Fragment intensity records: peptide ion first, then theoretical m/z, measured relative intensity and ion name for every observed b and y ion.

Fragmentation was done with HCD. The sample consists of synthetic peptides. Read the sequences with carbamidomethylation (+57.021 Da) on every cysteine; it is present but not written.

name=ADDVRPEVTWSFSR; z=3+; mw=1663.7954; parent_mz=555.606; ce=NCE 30
|| M/Z || INTENSITY [%] || assignment ||
|| 175.119 || 10 || y1 ||
|| 187.071 || 19 || b2 ||
|| 248.629 || 2 || y4 2+ ||
|| 262.151 || 9 || y2 ||
|| 302.098 || 9 || b3 ||
|| 341.669 || 6 || y5 2+ ||
|| 392.185 || 9 || b7 2+ ||
|| 409.219 || 24 || y3 ||
|| 441.719 || 6 || b8 2+ ||
|| 492.243 || 9 || b9 2+ ||
|| 496.251 || 90 || y4 ||
|| 554.775 || 1 || y9 2+ ||
|| 557.268 || 6 || b5 ||
|| 632.825 || 14 || y10 2+ ||
|| 682.331 || 100 || y5 ||
|| 739.873 || 70 || y12 2+ ||
|| 783.378 || 63 || y6 ||
|| 797.386 || 37 || y13 2+ ||
|| 882.447 || 35 || y7 ||
|| 983.479 || 26 || b9 ||
|| 1108.542 || 5 || y9 ||
END

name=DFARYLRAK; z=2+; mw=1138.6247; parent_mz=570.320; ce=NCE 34
|| M/Z || INTENSITY [%] || assignment ||
|| 147.113 || 30 || y1 ||
|| 218.150 || 4 || y2 ||
|| 263.103 || 10 || b2 ||
|| 334.140 || 2 || b3 ||
|| 374.251 || 5 || y3 ||
|| 439.272 || 6 || y7 2+ ||
|| 461.748 || 18 || b7 2+ ||
|| 487.335 || 4 || y4 ||
|| 490.241 || 6 || b4 ||
|| 497.267 || 3 || b8 2+ ||
|| 512.806 || 100 || y8 2+ ||
|| 650.398 || 10 || y5 ||
|| 653.304 || 2 || b5 ||
|| 766.388 || 4 || b6 ||
END

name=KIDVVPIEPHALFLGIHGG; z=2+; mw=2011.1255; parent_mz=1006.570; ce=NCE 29
|| M/Z || INTENSITY [%] || assignment ||
|| 242.186 || 4 || b2 ||
|| 270.120 || 45 || y3 ||
|| 357.213 || 23 || b3 ||
|| 383.204 || 4 || y4 ||
|| 440.225 || 11 || y5 ||
|| 456.282 || 38 || b4 ||
|| 553.309 || 9 || y6 ||
|| 555.350 || 100 || b5 ||
|| 559.809 || 4 || y11 2+ ||
|| 600.343 || 4 || b11 2+ ||
|| 624.330 || 2 || y12 2+ ||
|| 652.403 || 3 || b6 ||
|| 656.885 || 4 || b12 2+ ||
|| 700.378 || 10 || y7 ||
|| 729.399 || 22 || y14 2+ ||
|| 730.419 || 4 || b13 2+ ||
|| 765.487 || 7 || b7 ||
|| 778.933 || 4 || y15 2+ ||
|| 786.961 || 2 || b14 2+ ||
|| 813.462 || 8 || y8 ||
|| 815.472 || 9 || b15 2+ ||
|| 872.014 || 6 || b16 2+ ||
|| 884.499 || 7 || y9 ||
|| 885.981 || 5 || y17 2+ ||
|| 894.529 || 15 || b8 ||
|| 940.543 || 12 || b17 2+ ||
|| 942.523 || 4 || y18 2+ ||
|| 969.054 || 3 || b18 2+ ||
|| 1021.558 || 3 || y10 ||
|| 1118.611 || 41 || y11 ||
|| 1128.641 || 2 || b10 ||
|| 1199.678 || 2 || b11 ||
|| 1247.653 || 6 || y12 ||
|| 1312.762 || 3 || b12 ||
|| 1360.737 || 3 || y13 ||
|| 1457.790 || 46 || y14 ||
|| 1556.858 || 2 || y15 ||
END

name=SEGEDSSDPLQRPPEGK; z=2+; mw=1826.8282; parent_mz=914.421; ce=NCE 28
|| M/Z || INTENSITY [%] || assignment ||
|| 204.134 || 11 || y2 ||
|| 217.082 || 9 || b2 ||
|| 274.103 || 5 || b3 ||
|| 403.146 || 8 || b4 ||
|| 430.230 || 4 || y4 ||
|| 511.293 || 8 || y9 2+ ||
|| 518.173 || 13 || b5 ||
|| 527.282 || 36 || y5 ||
|| 605.205 || 6 || b6 ||
|| 655.839 || 14 || y12 2+ ||
|| 683.383 || 23 || y6 ||
|| 692.237 || 2 || b7 ||
|| 713.352 || 8 || y13 2+ ||
|| 777.873 || 2 || y14 2+ ||
|| 806.384 || 25 || y15 2+ ||
|| 807.264 || 48 || b8 ||
|| 811.442 || 10 || y7 ||
|| 812.858 || 3 || b15 2+ ||
|| 841.369 || 2 || b16 2+ ||
|| 924.526 || 3 || y8 ||
|| 1017.401 || 4 || b10 ||
|| 1021.579 || 100 || y9 ||
|| 1136.606 || 9 || y10 ||
|| 1145.459 || 5 || b11 ||
|| 1223.638 || 7 || y11 ||
|| 1301.560 || 15 || b12 ||
|| 1310.670 || 8 || y12 ||
|| 1425.697 || 4 || y13 ||
|| 1624.708 || 2 || b15 ||
END

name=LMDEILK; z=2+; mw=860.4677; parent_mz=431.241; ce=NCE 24
|| M/Z || INTENSITY [%] || assignment ||
|| 147.113 || 6 || y1 ||
|| 245.132 || 12 || b2 ||
|| 260.197 || 9 || y2 ||
|| 360.159 || 2 || b3 ||
|| 373.281 || 3 || y3 ||
|| 374.699 || 2 || y6 2+ ||
|| 489.201 || 5 || b4 ||
|| 502.324 || 6 || y4 ||
|| 602.285 || 3 || b5 ||
|| 617.350 || 100 || y5 ||
|| 748.391 || 76 || y6 ||
END

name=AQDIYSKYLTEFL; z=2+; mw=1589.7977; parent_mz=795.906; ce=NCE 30
|| M/Z || INTENSITY [%] || assignment ||
|| 132.102 || 15 || y1 ||
|| 200.103 || 56 || b2 ||
|| 279.170 || 79 || y2 ||
|| 315.130 || 100 || b3 ||
|| 428.214 || 20 || b4 ||
|| 509.261 || 5 || y4 ||
|| 591.277 || 9 || b5 ||
|| 678.309 || 6 || b6 ||
|| 806.404 || 4 || b7 ||
|| 913.503 || 9 || y7 ||
|| 969.468 || 18 || b8 ||
|| 1000.535 || 14 || y8 ||
|| 1082.552 || 17 || b9 ||
|| 1163.598 || 24 || y9 ||
|| 1183.599 || 7 || b10 ||
|| 1276.682 || 6 || y10 ||
|| 1312.642 || 18 || b11 ||
|| 1391.709 || 15 || y11 ||
END

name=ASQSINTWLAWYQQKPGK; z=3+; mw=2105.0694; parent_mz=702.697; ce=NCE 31
|| M/Z || INTENSITY [%] || assignment ||
|| 147.113 || 13 || y1 ||
|| 159.076 || 26 || b2 ||
|| 204.134 || 14 || y2 ||
|| 287.135 || 6 || b3 ||
|| 301.187 || 100 || y3 ||
|| 374.167 || 14 || b4 ||
|| 424.735 || 5 || y7 2+ ||
|| 429.282 || 33 || y4 ||
|| 517.775 || 14 || y8 2+ ||
|| 553.293 || 11 || y9 2+ ||
|| 557.341 || 16 || y5 ||
|| 609.835 || 10 || y10 2+ ||
|| 685.399 || 32 || y6 ||
|| 702.875 || 49 || y11 2+ ||
|| 753.399 || 13 || y12 2+ ||
|| 810.420 || 28 || y13 2+ ||
|| 848.462 || 65 || y7 ||
|| 866.962 || 10 || y14 2+ ||
|| 910.478 || 35 || y15 2+ ||
|| 974.507 || 5 || y16 2+ ||
|| 1034.542 || 60 || y8 ||
|| 1105.579 || 76 || y9 ||
|| 1218.663 || 41 || y10 ||
|| 1404.742 || 14 || y11 ||
END

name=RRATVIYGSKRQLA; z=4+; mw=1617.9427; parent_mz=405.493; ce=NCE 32
|| M/Z || INTENSITY [%] || assignment ||
|| 157.108 || 5 || b2 2+ ||
|| 192.627 || 2 || b3 2+ ||
|| 203.139 || 6 || y2 ||
|| 243.151 || 6 || b4 2+ ||
|| 292.685 || 36 || b5 2+ ||
|| 308.200 || 3 || y5 2+ ||
|| 349.227 || 100 || b6 2+ ||
|| 351.716 || 7 || y6 2+ ||
|| 380.227 || 7 || y7 2+ ||
|| 430.258 || 35 || b11 3+ ||
|| 430.759 || 18 || b7 2+ ||
|| 459.269 || 36 || b8 2+ ||
|| 461.759 || 14 || y8 2+ ||
|| 472.944 || 38 || b12 3+ ||
|| 487.299 || 20 || y4 ||
|| 502.785 || 10 || b9 2+ ||
|| 510.639 || 10 || b13 3+ ||
|| 518.301 || 6 || y9 2+ ||
|| 566.833 || 5 || b10 2+ ||
|| 584.363 || 5 || b5 ||
|| 615.394 || 12 || y5 ||
|| 702.426 || 7 || y6 ||
|| 759.447 || 18 || y7 ||
|| 922.510 || 3 || y8 ||
END

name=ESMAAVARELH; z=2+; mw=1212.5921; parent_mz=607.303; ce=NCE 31
|| M/Z || INTENSITY [%] || assignment ||
|| 156.077 || 100 || y1 ||
|| 217.082 || 19 || b2 ||
|| 269.161 || 17 || y2 ||
|| 348.122 || 19 || b3 ||
|| 398.227 || 8 || y7 2+ ||
|| 419.159 || 8 || b4 ||
|| 433.746 || 13 || y8 2+ ||
|| 490.197 || 11 || b5 ||
|| 499.266 || 29 || y9 2+ ||
|| 542.782 || 25 || y10 2+ ||
|| 554.305 || 8 || y4 ||
|| 625.342 || 58 || y5 ||
|| 724.410 || 52 || y6 ||
|| 795.447 || 63 || y7 ||
|| 866.484 || 52 || y8 ||
|| 945.446 || 17 || b9 ||
|| 997.525 || 15 || y9 ||
|| 1058.530 || 47 || b10 ||
END

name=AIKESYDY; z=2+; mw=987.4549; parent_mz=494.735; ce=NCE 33
|| M/Z || INTENSITY [%] || assignment ||
|| 182.081 || 100 || y1 ||
|| 185.128 || 12 || b2 ||
|| 297.108 || 32 || y2 ||
|| 313.223 || 3 || b3 ||
|| 442.266 || 15 || b4 ||
|| 529.298 || 10 || b5 ||
|| 547.203 || 1 || y4 ||
|| 692.361 || 5 || b6 ||
|| 804.341 || 43 || y6 ||
|| 807.388 || 15 || b7 ||
|| 917.425 || 3 || y7 ||
END

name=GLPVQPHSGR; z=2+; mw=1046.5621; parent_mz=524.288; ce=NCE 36
|| M/Z || INTENSITY [%] || assignment ||
|| 171.113 || 3 || b2 ||
|| 175.119 || 9 || y1 ||
|| 232.140 || 4 || y2 ||
|| 268.166 || 4 || b3 ||
|| 277.146 || 4 || y5 2+ ||
|| 319.172 || 6 || y3 ||
|| 341.175 || 2 || y6 2+ ||
|| 390.709 || 3 || y7 2+ ||
|| 439.236 || 16 || y8 2+ ||
|| 456.231 || 6 || y4 ||
|| 553.284 || 100 || y5 ||
|| 681.343 || 28 || y6 ||
|| 780.411 || 16 || y7 ||
|| 877.464 || 28 || y8 ||
END

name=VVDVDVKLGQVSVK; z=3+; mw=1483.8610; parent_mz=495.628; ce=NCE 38
|| M/Z || INTENSITY [%] || assignment ||
|| 147.113 || 48 || y1 ||
|| 199.144 || 33 || b2 ||
|| 246.181 || 21 || y2 ||
|| 314.171 || 26 || b3 ||
|| 333.213 || 44 || y3 ||
|| 429.774 || 29 || y8 2+ ||
|| 432.282 || 18 || y4 ||
|| 479.308 || 14 || y9 2+ ||
|| 528.266 || 6 || b5 ||
|| 536.822 || 11 || y10 2+ ||
|| 560.340 || 6 || y5 ||
|| 586.356 || 14 || y11 2+ ||
|| 617.362 || 79 || y6 ||
|| 643.869 || 15 || y12 2+ ||
|| 693.404 || 6 || y13 2+ ||
|| 730.446 || 100 || y7 ||
|| 858.541 || 65 || y8 ||
|| 957.609 || 15 || y9 ||
|| 1072.636 || 21 || y10 ||
END

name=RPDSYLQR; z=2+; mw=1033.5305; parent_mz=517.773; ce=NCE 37
|| M/Z || INTENSITY [%] || assignment ||
|| 175.119 || 90 || y1 ||
|| 254.161 || 20 || b2 ||
|| 303.178 || 6 || y2 ||
|| 310.145 || 5 || b5 2+ ||
|| 366.687 || 3 || b6 2+ ||
|| 369.188 || 53 || b3 ||
|| 416.262 || 6 || y3 ||
|| 430.717 || 2 || b7 2+ ||
|| 439.722 || 14 || y7 2+ ||
|| 456.220 || 15 || b4 ||
|| 579.325 || 8 || y4 ||
|| 619.283 || 42 || b5 ||
|| 666.357 || 100 || y5 ||
|| 732.367 || 44 || b6 ||
|| 781.384 || 31 || y6 ||
|| 860.426 || 23 || b7 ||
|| 878.437 || 84 || y7 ||
END

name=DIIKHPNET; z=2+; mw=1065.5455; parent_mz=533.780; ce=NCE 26
|| M/Z || INTENSITY [%] || assignment ||
|| 120.066 || 5 || y1 ||
|| 229.118 || 54 || b2 ||
|| 249.108 || 5 || y2 ||
|| 342.202 || 16 || b3 ||
|| 363.151 || 3 || y3 ||
|| 409.730 || 26 || b7 2+ ||
|| 419.725 || 49 || y7 2+ ||
|| 460.204 || 55 || y4 ||
|| 470.297 || 4 || b4 ||
|| 474.251 || 100 || b8 2+ ||
|| 476.267 || 15 || y8 2+ ||
|| 597.263 || 13 || y5 ||
|| 607.356 || 17 || b5 ||
|| 704.409 || 2 || b6 ||
|| 725.358 || 25 || y6 ||
|| 818.452 || 6 || b7 ||
|| 838.442 || 34 || y7 ||
|| 947.495 || 2 || b8 ||
END